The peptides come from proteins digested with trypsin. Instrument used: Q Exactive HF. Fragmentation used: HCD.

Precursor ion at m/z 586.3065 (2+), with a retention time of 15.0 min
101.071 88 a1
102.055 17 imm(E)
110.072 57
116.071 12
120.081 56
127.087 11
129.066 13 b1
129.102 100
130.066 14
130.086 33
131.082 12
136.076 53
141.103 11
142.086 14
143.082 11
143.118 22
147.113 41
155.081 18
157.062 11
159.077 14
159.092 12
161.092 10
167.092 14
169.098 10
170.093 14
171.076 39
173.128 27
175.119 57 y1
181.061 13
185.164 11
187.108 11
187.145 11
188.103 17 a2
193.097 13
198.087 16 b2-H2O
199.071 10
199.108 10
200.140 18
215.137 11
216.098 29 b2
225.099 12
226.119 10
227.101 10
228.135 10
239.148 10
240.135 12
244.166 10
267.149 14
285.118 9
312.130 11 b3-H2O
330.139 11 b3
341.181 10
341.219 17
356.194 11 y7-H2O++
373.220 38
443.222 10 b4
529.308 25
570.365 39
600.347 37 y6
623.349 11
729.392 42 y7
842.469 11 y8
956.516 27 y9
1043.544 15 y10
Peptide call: (+57.02)-ASNLESGIPAR
Confidence: 0.85
Lower-ranked matches: something else 0.15
Modified residues: carbamidomethylation on the N-terminus; Monoisotopic mass: 1170.5993 Da; Precursor mass error: -0.7 ppm; Matched intensity: 30%; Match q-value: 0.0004; Observed mass: 1170.598 Da; Residues whose order the peaks leave open: S6-A10